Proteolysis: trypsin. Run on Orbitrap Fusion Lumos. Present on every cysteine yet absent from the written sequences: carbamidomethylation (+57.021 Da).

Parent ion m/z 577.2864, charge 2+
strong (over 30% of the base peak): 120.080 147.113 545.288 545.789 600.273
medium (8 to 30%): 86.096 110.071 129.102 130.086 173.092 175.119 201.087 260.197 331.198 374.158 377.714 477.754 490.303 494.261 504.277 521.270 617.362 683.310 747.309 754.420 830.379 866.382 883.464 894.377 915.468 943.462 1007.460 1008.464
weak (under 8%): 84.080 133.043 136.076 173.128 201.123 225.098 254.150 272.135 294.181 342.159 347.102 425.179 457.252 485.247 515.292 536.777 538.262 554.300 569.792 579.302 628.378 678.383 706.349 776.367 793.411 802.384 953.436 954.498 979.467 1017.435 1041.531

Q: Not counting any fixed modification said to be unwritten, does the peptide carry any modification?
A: Yes, the following: oxidation on M6.

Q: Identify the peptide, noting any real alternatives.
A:
  RDNVDM(ox)FIK, probability 99%

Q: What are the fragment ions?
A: 545.79 -> precursor-CH4SO(2+) isotope | 545.29 -> precursor-CH4SO(2+) | 600.27 -> b5 | 147.11 -> y1 | 120.08 -> immonium F | 86.10 -> immonium L/I | 129.10 -> y1-H2O | 747.31 -> b6 | 894.38 -> b7 | 830.38 -> b7-CH4SO | 130.09 -> y1-NH3 | 683.31 -> b6-CH4SO | 374.16 -> b6(2+) | 260.20 -> y2 | 943.46 -> b8-CH4SO | 866.38 -> a7 | 490.30 -> y4-CH4SO | 1008.46 -> b8 isotope | 1007.46 -> b8 | 485.25 -> b4 | 84.08 -> immonium K-NH3 | 979.47 -> a8 | 554.30 -> y4 | 272.14 -> b2 | 457.25 -> a4
Further peaks fit a co-eluting peptide: ISAEHLSIER, 2+, precursor 577.81. Ions: 175.12 -> y1 | 201.12 -> b2 | 504.28 -> y4 | 538.26 -> b5 | 617.36 -> y5 | 754.42 -> y6 | 883.46 -> y7 | 954.50 -> y8 | 1041.53 -> y9